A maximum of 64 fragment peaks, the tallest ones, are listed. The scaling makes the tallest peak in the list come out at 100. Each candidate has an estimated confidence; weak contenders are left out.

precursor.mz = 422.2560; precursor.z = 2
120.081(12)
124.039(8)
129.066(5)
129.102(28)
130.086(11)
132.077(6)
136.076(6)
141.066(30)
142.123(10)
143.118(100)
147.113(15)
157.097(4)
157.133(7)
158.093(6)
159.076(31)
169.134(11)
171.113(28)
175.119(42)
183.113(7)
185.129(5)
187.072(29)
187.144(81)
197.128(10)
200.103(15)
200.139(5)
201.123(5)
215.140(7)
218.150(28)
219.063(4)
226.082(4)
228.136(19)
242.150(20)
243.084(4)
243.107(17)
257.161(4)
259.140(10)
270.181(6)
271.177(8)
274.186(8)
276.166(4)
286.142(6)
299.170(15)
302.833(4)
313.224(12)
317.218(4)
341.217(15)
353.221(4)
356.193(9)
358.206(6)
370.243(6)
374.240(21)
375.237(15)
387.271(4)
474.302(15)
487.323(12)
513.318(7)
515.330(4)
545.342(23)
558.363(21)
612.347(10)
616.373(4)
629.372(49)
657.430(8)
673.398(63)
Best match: GIGAAVVTR - 99%
Modifications: none; Chemical formula: C36H66N12O11; Calculated monoisotopic mass: 842.4974 Da; Precursor error: +0.1 ppm; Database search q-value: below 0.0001; Protein: Glucose 1-dehydrogenase (PMI1532, B4EXW5); Residues: 18-26; Organism: Proteus mirabilis; Observed mass: 842.497 Da; Order not shown by the fragments: G1-I2
Annotated peaks: {"a2+": 143.118, "y1-NH3+": 158.093, "b2+": 171.113, "y1+": 175.119, "int. GAA": 200.103, "a3+": 200.139, "b3+": 228.136, "int. IGA": 242.150, "y2-NH3+": 259.140, "int. AVV": 270.181, "a4+": 271.177, "y2+": 276.166, "b4+": 299.170, "int. AAVV": 341.217, "y3-NH3+": 358.206, "y3+": 375.237, "y4+": 474.302, "y5+": 545.342, "y6+": 616.373, "y7+": 673.398}

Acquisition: Species listed for the study: Candida albicans and Proteus mirabilis HI4320. Sample details: strain: HI4320; medium: KBM cell culture medium; treatment: none (unconditioned medium); time: 5 h. Digestion was done with trypsin. Note that the instrument was Q Exactive HF.